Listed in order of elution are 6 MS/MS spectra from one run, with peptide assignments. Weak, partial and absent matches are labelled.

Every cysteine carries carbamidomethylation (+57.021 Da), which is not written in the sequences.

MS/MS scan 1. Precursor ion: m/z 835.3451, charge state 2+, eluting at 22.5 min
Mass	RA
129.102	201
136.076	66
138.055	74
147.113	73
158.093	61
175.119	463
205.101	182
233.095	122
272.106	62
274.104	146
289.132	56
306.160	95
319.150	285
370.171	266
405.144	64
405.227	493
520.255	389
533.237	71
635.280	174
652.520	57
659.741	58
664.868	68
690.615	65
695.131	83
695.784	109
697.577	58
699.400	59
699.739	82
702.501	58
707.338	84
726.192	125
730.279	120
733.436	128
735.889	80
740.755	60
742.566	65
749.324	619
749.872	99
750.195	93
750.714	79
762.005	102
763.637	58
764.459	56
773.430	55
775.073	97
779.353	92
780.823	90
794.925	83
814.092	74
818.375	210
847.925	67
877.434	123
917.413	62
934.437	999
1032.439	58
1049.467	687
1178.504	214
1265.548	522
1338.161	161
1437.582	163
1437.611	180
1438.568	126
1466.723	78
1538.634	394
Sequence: MTGDSEDGKNDDVMR
Assignment confidence: 99%
Precursor mass error: +2.2 ppm | Matched intensity: 58% | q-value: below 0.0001
Fragment ions: 175.12 is y1, 306.16 is y2, 405.23 is y3, 520.26 is y4, 635.28 is y5, 749.32 is y6, 934.44 is y8, 1049.47 is y9, 1178.50 is y10, 1265.55 is y11, 1437.58 is y13, 1538.63 is y14, 233.10 is b2, 405.14 is b4, 158.09 is y1-NH3, 289.13 is y2-NH3, 917.41 is y8-NH3, 1032.44 is y9-NH3, 272.11 is b3-H2O, 205.10 is a2, 274.10 is TGD internal

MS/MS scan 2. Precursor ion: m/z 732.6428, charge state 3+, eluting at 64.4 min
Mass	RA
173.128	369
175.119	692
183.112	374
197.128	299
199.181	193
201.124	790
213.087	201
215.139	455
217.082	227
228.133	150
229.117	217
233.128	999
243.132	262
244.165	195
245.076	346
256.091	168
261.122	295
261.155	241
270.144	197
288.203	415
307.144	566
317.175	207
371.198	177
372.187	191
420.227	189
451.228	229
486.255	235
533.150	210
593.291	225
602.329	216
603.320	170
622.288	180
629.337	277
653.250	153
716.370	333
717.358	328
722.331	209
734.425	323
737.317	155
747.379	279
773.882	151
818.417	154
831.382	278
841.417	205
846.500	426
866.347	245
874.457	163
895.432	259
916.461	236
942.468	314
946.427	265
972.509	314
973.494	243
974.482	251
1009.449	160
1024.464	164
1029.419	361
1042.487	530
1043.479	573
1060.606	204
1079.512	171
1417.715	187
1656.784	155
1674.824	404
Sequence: PYSTVTDCDKYEDSDLCK
Assignment confidence: 90%
Precursor mass error: +1.4 ppm | Matched intensity: 16% | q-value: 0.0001
Fragment ions: 307.14 is y2, 420.23 is y3, 622.29 is y5, 737.32 is y6, 866.35 is y7, 1029.42 is y8, 261.12 is b2, 233.13 is a2

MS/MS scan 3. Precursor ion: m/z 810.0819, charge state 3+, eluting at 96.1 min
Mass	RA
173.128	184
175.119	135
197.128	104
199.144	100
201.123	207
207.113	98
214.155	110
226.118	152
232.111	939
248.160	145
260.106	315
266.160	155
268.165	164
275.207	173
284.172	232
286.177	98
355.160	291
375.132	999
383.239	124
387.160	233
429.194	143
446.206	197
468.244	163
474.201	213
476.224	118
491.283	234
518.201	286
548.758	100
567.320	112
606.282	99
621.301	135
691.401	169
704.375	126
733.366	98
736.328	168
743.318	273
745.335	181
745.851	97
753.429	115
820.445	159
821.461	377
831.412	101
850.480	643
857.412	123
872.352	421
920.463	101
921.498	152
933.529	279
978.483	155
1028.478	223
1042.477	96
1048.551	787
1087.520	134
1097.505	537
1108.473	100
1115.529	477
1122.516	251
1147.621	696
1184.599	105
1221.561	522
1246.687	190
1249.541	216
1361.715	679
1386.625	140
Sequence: QIHNMHIGNSLFDAPGAEIVHK
Assignment confidence: 60%
Fragment ions: 284.17 is y2, 383.24 is y3, 753.43 is y7, 850.48 is y8, 921.50 is y9, 266.16 is y2-H2O, 476.22 is b4-NH3, 606.28 is b5-H2O, 857.41 is b7-NH3, 1028.48 is b9-NH3, 745.85 is b13-NH3(2+), 214.16 is a2

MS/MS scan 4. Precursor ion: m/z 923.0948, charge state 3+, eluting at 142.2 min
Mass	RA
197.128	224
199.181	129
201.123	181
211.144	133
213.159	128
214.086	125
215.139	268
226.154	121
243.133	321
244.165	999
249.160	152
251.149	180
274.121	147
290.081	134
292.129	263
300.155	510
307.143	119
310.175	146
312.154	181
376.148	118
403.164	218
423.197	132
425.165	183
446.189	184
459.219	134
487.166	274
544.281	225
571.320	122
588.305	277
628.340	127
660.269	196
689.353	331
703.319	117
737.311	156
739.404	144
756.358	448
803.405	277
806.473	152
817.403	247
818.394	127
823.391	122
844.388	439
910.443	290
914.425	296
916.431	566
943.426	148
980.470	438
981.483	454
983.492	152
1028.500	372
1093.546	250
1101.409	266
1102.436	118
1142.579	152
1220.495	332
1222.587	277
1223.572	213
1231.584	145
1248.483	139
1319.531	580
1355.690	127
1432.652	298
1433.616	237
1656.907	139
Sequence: GCGLCHGSAGSGFALLEIYQTTQDPK
Assignment confidence: 90%
Precursor mass error: -4.2 ppm | Matched intensity: 33% | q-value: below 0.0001
Fragment ions: 244.17 is y2, 588.31 is y5, 689.35 is y6, 817.40 is y7, 980.47 is y8, 1093.55 is y9, 1222.59 is y10, 1101.41 is b12, 1248.48 is b13, 1319.53 is b14, 660.27 is b14(2+), 226.15 is y2-H2O, 1220.50 is a13, 292.13 is SGF internal, 446.19 is TTQD internal, 459.22 is QTTQ internal

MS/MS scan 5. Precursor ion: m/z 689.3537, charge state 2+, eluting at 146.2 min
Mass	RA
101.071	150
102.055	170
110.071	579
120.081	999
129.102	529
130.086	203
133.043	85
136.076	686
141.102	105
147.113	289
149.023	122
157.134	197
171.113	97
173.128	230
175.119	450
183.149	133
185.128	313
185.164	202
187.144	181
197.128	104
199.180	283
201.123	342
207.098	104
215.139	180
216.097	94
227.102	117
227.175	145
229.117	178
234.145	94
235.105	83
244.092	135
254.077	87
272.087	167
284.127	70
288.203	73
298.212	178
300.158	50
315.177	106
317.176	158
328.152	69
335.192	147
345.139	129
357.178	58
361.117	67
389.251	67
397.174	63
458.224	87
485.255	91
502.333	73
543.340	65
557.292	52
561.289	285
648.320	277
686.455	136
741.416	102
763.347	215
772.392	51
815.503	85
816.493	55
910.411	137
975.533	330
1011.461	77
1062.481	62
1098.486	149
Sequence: DSSICEALLTLR
Assignment confidence: 90%
Precursor mass error: -3.0 ppm | Matched intensity: 14% | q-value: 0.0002
Fragment ions: 175.12 is y1, 288.20 is y2, 389.25 is y3, 502.33 is y4, 686.46 is y6, 815.50 is y7, 975.53 is y8, 272.09 is b3-H2O, 102.06 is E immonium, 133.04 is C(cam) immonium

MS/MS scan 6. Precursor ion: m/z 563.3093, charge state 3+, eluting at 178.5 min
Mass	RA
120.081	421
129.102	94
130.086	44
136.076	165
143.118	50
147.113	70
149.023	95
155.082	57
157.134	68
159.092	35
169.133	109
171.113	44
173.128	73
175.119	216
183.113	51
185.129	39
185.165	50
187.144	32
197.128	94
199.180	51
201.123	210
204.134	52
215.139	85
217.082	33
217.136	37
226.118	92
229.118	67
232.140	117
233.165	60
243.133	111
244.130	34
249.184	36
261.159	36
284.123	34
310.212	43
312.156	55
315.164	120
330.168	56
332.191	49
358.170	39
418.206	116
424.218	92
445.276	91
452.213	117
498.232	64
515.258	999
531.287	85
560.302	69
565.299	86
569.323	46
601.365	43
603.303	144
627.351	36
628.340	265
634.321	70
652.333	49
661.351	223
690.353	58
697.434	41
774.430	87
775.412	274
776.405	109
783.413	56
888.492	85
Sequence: GSVLEVESLLTDLQGK
Assignment confidence: 90%
Precursor mass error: +1.2 ppm | Matched intensity: 16% | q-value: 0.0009
Fragment ions: 147.11 is y1, 204.13 is y2, 332.19 is y3, 445.28 is y4, 560.30 is y5, 661.35 is y6, 774.43 is y7, 244.13 is b3, 129.10 is y1-H2O, 130.09 is y1-NH3, 315.16 is y3-NH3, 226.12 is b3-H2O

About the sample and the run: The sample was obtained from Schistosoma mansoni. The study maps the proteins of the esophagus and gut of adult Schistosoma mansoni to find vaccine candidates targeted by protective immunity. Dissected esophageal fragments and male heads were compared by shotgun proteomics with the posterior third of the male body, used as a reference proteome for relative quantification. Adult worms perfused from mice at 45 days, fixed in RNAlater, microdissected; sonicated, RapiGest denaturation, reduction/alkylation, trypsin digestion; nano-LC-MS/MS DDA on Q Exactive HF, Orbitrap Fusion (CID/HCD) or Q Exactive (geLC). Digestion was done with trypsin.